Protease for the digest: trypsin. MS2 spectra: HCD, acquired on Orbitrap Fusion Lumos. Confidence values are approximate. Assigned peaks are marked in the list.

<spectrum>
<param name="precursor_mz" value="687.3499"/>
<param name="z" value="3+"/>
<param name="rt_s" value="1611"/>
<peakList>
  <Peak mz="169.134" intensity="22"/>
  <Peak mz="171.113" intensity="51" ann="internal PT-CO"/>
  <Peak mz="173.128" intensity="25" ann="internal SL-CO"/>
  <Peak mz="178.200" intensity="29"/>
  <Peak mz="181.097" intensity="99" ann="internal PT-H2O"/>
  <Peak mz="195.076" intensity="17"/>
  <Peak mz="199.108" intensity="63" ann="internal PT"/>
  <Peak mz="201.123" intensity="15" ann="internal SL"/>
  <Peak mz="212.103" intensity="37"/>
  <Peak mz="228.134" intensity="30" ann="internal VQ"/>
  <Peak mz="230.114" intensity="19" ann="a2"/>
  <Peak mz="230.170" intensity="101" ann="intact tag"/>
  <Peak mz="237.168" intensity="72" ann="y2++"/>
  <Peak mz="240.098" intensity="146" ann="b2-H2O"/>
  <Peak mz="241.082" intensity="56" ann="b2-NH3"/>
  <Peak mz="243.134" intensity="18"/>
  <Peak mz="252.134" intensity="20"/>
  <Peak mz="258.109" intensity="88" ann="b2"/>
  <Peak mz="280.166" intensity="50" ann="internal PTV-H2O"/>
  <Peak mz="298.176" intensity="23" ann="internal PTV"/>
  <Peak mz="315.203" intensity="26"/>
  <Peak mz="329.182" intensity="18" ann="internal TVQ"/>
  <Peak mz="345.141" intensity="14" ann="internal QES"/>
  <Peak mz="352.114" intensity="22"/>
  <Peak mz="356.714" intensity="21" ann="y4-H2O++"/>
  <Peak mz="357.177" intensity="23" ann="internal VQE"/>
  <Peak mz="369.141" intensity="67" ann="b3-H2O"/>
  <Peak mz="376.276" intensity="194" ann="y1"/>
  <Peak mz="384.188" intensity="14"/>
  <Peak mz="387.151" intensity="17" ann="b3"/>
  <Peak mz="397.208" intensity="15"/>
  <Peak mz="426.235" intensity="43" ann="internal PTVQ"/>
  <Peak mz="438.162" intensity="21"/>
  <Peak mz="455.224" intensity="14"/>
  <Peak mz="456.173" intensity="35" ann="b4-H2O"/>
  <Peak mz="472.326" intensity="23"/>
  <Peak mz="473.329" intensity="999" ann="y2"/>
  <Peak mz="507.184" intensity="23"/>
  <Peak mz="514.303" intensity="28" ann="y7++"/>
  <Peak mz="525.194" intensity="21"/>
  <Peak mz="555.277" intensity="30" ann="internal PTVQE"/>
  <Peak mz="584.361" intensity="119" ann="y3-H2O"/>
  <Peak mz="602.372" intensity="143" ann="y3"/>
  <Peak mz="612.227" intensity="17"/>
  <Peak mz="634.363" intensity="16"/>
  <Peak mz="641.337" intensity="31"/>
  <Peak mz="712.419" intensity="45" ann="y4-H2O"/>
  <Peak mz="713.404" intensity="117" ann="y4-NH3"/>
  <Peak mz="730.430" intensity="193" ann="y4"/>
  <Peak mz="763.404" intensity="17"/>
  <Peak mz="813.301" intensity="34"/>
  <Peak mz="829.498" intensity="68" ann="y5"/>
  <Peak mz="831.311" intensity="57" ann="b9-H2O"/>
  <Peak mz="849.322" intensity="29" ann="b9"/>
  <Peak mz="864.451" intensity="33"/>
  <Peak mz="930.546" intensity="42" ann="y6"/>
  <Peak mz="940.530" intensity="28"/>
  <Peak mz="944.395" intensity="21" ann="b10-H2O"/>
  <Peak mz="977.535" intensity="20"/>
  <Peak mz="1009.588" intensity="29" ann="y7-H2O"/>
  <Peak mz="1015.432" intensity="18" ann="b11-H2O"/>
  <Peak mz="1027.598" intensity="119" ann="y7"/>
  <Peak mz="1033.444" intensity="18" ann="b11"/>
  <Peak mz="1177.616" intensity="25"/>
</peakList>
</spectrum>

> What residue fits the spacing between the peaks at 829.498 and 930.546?
The gap equals 101.048 and corresponds to threonine (T), which has a residue mass of 101.048.

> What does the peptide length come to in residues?
It contains 18 residues.

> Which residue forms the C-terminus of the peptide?
Lysine (K).

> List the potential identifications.
EQESSSGGSLAPTVQEPK(+229.16) (confident, 99%)

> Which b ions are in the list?
b2, b3, b9 and b11.